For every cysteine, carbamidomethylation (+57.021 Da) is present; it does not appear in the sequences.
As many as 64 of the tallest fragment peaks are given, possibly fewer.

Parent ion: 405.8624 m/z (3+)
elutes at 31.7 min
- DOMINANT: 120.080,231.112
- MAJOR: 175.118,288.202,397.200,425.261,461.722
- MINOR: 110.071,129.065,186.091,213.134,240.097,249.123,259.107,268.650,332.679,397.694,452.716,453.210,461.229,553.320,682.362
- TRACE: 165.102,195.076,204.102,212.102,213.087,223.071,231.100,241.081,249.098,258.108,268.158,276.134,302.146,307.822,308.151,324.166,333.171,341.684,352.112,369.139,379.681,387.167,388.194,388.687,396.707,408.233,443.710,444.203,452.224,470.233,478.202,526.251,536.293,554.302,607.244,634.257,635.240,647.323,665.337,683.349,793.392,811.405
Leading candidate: EFEQT(+27.99)QHLR (highly likely)
Calculated mass: 1214.5680 Da
Matched intensity: 60%
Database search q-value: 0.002
Neutral mass: 1214.565 Da
Peaks accounted for: {"imm. F": 120.080, "y7-NH3++": 461.722, "y2": 288.202, "y1": 175.118, "y3": 425.261, "y6-NH3++": 397.200, "y7-H2O++": 461.229, "imm. H": 110.071, "a2": 249.123, "b2-H2O": 259.107, "y3++": 213.134, "internal EQ-H2O": 240.097, "y5-H2O++": 332.679, "y4": 553.320, "y4-NH3++": 268.650, "y5": 682.362, "y4-NH3": 536.293, "y5-NH3++": 333.171, "y6-H2O++": 396.707, "y5-NH3": 665.337, "internal EQ": 258.108, "y5++": 341.684, "y3-NH3": 408.233, "y6-NH3": 793.392, "y7++": 470.233}

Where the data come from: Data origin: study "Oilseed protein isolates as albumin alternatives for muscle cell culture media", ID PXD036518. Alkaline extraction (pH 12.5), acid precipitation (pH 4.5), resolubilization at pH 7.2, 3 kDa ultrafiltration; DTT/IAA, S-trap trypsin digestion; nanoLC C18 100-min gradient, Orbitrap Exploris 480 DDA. Sample details: organism: Brassica napus; material: rapeseed protein isolate; extract: alkaline extraction, acid precipitation, soluble at pH 7.2, ultrafiltration 3 kDa. The enzyme used for digestion was trypsin. Tandem mass spectra were obtained on Orbitrap Exploris 480 by means of HCD fragmentation.